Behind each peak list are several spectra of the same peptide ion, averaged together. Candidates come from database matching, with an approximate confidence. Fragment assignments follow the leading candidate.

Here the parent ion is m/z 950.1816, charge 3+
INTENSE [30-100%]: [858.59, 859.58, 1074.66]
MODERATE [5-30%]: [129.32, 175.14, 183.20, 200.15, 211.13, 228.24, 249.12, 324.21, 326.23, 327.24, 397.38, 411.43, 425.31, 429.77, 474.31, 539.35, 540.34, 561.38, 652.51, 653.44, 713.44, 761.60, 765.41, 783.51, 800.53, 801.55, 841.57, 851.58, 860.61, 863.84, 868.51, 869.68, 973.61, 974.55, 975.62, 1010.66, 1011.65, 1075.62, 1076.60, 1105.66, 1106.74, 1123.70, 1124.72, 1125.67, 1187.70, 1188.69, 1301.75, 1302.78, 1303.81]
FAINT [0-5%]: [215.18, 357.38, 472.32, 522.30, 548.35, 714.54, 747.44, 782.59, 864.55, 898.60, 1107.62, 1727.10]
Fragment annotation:
175.14 → y1 +R
474.31 → y4 +GLE
561.38 → y5 +S
761.60 → y7 +SL
858.59 → y8 +P
429.77 → y8^2
973.61 → y9 +D
1074.66 → y10 +T
1187.70 → y11 +L
1301.75 → y12 +N
863.84 → y16^2
713.44 → b6
800.53 → b7 +S
1010.66 → b9 +PL
1123.70 → b10 +L
841.57 → y8-17
782.59 → b7-18
783.51 → b7-17
1105.66 → b10-18
1106.74 → b10-17
801.55 → b7 isotope
859.58 → y8 isotope
974.55 → y9 isotope
1011.65 → b9 isotope
1075.62 → y10 isotope
1107.62 → b10-17 isotope
1124.72 → b10 isotope
1188.69 → y11 isotope
First choice: LKDENLSPLLPLDVNLTDPSLSGLER
Chance of being right: 99%
Other candidates: none found
Formula: C125H210N32O43; Monoisotopic mass: 2847.5230 Da; Intensity explained: 62%; Bonds covered: 13 of 25

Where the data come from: Material from Zea mays was analysed. Fragmentation method: HCD. MS2 resolution: low (0.5 m/z tolerance).